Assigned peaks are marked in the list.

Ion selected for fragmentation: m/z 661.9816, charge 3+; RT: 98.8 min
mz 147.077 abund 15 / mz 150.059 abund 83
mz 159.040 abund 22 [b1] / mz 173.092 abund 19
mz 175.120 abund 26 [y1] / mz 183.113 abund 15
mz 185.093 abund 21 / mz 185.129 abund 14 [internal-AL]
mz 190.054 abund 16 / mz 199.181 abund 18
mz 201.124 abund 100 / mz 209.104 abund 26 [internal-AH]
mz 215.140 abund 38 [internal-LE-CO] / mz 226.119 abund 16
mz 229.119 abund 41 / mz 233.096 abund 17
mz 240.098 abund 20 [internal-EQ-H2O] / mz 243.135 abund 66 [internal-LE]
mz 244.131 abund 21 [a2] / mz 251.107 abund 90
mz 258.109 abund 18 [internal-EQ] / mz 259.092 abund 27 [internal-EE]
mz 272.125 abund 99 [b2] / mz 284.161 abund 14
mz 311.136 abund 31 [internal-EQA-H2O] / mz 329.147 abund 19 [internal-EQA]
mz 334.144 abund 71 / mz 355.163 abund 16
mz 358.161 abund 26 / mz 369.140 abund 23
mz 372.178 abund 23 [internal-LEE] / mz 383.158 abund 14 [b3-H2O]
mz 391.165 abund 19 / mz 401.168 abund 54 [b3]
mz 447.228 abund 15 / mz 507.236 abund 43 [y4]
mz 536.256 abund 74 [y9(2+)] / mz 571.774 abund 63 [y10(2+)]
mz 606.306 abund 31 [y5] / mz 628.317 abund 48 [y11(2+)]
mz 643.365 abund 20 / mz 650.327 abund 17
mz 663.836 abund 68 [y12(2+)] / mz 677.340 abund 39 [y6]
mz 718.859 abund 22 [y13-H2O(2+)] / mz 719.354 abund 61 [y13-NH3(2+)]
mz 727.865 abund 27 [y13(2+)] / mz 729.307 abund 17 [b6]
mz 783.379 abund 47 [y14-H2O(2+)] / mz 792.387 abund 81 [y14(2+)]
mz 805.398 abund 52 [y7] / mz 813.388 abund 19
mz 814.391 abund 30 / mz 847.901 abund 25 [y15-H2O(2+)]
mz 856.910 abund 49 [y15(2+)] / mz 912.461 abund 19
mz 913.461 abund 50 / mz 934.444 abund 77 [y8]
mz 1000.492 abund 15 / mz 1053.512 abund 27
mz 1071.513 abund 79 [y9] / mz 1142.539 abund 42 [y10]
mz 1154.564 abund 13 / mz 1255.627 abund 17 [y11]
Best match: [Carbamyl]-DLEEQALAHEQAVNSMR 75%
Precursor neutral mass: 1982.923 Da

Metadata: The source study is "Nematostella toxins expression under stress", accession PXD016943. Organism: Nematostella vectensis. Conditions of this sample: material: whole polyps (3 females pooled); strain: North Carolina population; treatment: control (20 °C, normal conditions). The sample was digested using trypsin. Instrument: Q Exactive; fragmentation: HCD.